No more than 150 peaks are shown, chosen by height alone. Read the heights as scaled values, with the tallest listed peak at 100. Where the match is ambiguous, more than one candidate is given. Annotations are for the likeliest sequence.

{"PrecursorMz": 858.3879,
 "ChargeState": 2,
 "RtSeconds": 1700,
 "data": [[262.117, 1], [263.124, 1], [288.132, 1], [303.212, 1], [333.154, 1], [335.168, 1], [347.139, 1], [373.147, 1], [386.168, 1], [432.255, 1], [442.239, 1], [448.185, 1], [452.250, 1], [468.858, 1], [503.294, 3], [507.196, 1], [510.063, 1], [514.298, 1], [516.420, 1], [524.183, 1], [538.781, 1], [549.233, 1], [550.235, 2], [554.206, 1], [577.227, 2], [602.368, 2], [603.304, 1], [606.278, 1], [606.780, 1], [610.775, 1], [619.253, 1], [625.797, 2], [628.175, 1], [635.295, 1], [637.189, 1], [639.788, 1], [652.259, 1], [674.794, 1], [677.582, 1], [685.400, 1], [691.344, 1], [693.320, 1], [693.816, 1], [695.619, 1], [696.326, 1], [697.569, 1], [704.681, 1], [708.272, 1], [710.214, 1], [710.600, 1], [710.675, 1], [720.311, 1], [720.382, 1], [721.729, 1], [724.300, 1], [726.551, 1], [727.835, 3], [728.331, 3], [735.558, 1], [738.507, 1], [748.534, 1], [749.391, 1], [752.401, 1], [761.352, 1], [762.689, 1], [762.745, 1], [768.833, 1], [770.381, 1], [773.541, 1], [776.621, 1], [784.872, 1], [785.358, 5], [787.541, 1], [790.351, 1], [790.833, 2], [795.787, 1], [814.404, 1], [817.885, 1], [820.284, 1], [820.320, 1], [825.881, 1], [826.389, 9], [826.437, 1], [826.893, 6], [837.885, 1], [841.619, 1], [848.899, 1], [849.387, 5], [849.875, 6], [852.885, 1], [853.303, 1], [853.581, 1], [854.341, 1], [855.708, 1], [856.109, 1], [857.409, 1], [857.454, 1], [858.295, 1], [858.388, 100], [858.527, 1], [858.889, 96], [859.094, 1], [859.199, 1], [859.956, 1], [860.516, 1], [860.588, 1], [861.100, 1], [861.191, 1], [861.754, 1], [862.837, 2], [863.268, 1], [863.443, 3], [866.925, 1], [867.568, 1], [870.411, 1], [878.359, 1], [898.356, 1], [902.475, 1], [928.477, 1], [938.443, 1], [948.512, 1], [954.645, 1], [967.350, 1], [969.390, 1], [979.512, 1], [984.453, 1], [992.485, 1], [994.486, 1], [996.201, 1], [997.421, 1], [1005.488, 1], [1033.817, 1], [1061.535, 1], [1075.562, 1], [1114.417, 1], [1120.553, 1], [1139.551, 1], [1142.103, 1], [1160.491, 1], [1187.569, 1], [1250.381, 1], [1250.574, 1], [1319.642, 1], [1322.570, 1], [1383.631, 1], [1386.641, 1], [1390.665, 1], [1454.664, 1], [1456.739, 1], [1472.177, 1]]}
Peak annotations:
303.21,y2
432.26,y3
503.29,y4
602.37,y5
749.39,y6
863.44,y7
992.49,y8
1139.55,y9
1383.63,y11
1454.66,y12
727.84,y12²⁺
262.12,b2
333.15,b3
448.19,b4
577.23,b5
724.30,b6
1114.42,b9
685.40,y6-CH4SO
1075.56,y9-CH4SO
1250.57,y10-H2O
625.80,y10-H2O²⁺
1390.67,y12-CH4SO
549.23,a5
826.39,parent-CH4SO²⁺
849.39,parent-H2O²⁺
849.88,parent-NH3²⁺
858.39,parent²⁺
728.33,y12²⁺ isotope
826.89,parent-CH4SO²⁺ isotope
858.89,parent²⁺ isotope
Interpretation: FNADEFENM[Oxidation]VAEKR
Confidence in the match: firm
Competing matches: nothing close
Mods: oxidation on M9; Error: -0.5 ppm; Matched intensity: 74%; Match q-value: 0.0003

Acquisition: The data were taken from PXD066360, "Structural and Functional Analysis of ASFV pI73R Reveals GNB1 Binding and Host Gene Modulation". Sampled organism(s): Sus scrofa domesticus. Whole-cell SDS lysates or GFP-Trap affinity purifications were digested with trypsin by FASP and desalted on C18 tips. Peptides were run by nanoElute reversed-phase LC (65 min gradient) on a timsTOF Pro. Sample conditions: strain: WSL (wild boar lung cell line); material: cells; genotype: overexpression of ASFV pI73R-GFP. Protease: trypsin. Measured on timsTOF Pro.